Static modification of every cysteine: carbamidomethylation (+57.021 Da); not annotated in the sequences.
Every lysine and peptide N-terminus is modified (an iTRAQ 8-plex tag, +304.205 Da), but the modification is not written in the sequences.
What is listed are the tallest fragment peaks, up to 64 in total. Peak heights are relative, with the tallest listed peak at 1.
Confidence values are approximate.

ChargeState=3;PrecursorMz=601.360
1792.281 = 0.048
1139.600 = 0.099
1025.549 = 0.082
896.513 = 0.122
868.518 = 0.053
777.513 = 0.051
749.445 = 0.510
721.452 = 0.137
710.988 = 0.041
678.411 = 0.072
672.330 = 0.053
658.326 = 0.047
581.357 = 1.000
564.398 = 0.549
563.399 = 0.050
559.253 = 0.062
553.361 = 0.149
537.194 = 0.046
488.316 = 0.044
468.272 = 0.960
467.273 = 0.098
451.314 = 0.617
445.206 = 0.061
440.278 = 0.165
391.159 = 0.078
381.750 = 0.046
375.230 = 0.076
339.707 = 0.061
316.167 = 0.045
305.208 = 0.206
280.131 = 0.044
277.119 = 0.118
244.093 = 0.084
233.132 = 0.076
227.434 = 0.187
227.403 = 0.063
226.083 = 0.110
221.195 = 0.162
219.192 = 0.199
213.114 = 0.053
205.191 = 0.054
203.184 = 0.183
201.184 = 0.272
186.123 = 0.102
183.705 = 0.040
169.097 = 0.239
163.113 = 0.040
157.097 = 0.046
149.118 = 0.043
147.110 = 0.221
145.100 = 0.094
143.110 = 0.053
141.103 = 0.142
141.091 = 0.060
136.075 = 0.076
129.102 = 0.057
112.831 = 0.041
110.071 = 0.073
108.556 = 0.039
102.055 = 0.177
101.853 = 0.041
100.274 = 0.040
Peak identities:
immonium E 102.055
immonium Y 136.075
int PA-CO 141.103
int PA 169.097
int EN-H2O 226.083
int EN 244.093
int FE 277.119
whole tag 305.208
int PAF 316.167
int FEN 391.159
a1 440.278
int PAFE 445.206
y1 451.314
b1 468.272
a2 553.361
y2 564.398
b2 581.357
b3 678.411
a4 721.452
b4 749.445
y4 777.513
a5 868.518
b5 896.513
b6 1025.549
b7 1139.600
Assignment: YLPAFENVLK
Probability correct: 99%
Formula: C72[13C]14H136N18[15N]2O21; Monoisotopic mass: 1801.0599 Da; Bonds covered: 9 of 9; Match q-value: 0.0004; Order taken from the database: none

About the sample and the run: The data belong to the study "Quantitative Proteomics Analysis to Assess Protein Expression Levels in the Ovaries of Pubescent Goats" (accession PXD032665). The material is from Capra hircus. Experimental condition: strain: Anhui white goat; material: ovary; itraq mix: prepubertal and pubertal ovaries. Proteolysis was carried out with trypsin. The spectra were recorded on Q Exactive HF.